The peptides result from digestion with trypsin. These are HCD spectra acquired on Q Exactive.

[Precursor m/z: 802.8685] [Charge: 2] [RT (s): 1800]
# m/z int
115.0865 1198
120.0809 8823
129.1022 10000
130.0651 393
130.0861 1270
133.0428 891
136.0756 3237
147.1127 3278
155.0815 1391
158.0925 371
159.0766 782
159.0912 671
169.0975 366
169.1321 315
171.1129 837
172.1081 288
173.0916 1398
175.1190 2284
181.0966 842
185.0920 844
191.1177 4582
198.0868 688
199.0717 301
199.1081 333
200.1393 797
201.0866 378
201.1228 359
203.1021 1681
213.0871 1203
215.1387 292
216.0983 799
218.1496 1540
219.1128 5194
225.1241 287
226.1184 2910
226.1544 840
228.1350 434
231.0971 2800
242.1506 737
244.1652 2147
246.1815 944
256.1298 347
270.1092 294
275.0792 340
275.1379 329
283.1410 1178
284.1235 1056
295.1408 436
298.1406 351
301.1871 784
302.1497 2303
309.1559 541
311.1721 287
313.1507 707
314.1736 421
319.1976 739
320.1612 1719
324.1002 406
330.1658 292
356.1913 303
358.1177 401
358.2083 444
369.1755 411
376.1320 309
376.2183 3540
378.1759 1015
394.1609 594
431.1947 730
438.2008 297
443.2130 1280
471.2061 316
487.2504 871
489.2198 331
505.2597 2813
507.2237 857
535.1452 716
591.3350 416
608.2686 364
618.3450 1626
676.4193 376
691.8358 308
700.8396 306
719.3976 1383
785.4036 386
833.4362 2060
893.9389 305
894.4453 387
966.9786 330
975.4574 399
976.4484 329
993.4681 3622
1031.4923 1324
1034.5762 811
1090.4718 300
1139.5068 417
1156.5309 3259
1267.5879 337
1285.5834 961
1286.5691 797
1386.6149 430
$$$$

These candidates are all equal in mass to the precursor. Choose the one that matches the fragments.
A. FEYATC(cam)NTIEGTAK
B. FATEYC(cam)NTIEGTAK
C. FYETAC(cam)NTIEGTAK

Answer: B
Matching b and y ions: 9 for A, 14 for B and 9 for C.

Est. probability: 99%
Fragment matches: y1 (147.1127), y2 (218.1496), y3 (319.1976), y4 (376.2183), y5 (505.2597), y6 (618.3450), y7 (719.3976), y8 (833.4362), y9 (993.4681), y10 (1156.5309), y11 (1285.5834), y12 (1386.6149), b2 (219.1128), b3 (320.1612), y1-H2O (129.1022), y1-NH3 (130.0861), y2-H2O (200.1393), y2-NH3 (201.1228), y3-H2O (301.1871), y4-H2O (358.2083), y5-H2O (487.2504), y9-H2O (975.4574), y9-NH3 (976.4484), y10-NH3 (1139.5068), b3-H2O (302.1497), b4-H2O (431.1947), a2 (191.1177), int AT-H2O (155.0815), int GT (159.0766), int AT (173.0916), int NT-H2O (198.0868), int TE-CO (203.1021), int TE-H2O (213.0871), int TI (215.1387), int NT (216.0983), int TE (231.0971), int C(cam)N (275.0792), int YC(cam) (324.1002), int TEY (394.1609), imm F (120.0809), imm C(cam) (133.0428), imm Y (136.0756)